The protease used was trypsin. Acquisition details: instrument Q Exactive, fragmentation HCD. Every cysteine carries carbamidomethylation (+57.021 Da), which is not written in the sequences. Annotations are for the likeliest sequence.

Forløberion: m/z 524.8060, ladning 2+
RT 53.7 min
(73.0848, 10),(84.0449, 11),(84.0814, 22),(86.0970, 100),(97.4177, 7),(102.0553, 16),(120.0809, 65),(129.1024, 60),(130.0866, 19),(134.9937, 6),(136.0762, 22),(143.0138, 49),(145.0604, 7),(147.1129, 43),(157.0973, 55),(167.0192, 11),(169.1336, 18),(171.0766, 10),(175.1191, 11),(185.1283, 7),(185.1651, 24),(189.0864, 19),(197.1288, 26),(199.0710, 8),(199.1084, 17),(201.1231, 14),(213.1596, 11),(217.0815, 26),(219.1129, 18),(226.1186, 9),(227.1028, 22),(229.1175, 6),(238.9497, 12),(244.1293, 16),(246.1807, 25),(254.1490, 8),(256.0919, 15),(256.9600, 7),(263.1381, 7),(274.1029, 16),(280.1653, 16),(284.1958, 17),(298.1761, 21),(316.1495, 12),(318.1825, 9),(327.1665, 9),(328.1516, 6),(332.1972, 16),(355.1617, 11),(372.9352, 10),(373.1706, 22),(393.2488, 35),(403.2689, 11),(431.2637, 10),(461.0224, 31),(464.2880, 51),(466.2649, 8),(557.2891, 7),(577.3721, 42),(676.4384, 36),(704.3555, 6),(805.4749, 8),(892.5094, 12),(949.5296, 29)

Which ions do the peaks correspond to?
84.0449 E-H2O immonium, 84.0814 K-NH3 immonium, 86.0970 L/I immonium, 102.0553 E immonium, 120.0809 F immonium, 129.1024 a2, 130.0866 y1-NH3, 145.0604 int(GS), 147.1129 y1, 157.0973 b2, 185.1283 int(IA), 185.1651 int(VI-CO), 189.0864 int(SE-CO), 199.0710 int(SE-H2O), 201.1231 int(EV-CO), 213.1596 int(VI), 217.0815 int(SE), 219.1129 int(AF), 226.1186 b3-H2O, 229.1175 int(EV), 244.1293 b3, 246.1807 y2, 256.0919 int(GSE-H2O), 274.1029 int(GSE), 284.1958 int(VIA), 316.1495 int(SEV), 318.1825 int(AFV), 332.1972 int(IAF), 355.1617 b4-H2O, 373.1706 b4, 393.2488 y3, 431.2637 int(VIAF), 464.2880 y4, 466.2649 y9-H2O++, 577.3721 y5, 676.4384 y6, 805.4749 y7, 892.5094 y8, 949.5296 y9

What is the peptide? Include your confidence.
  VGSEVIAFVK, 0.99

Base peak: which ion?
Ion: L/I immonium. m/z: 86.0970. Corresponds to the immonium ion of leucine or isoleucine.

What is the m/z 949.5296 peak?
The peak at m/z 949.5296 is y9: the last 9 residues (GSEVIAFVK), charge 1+.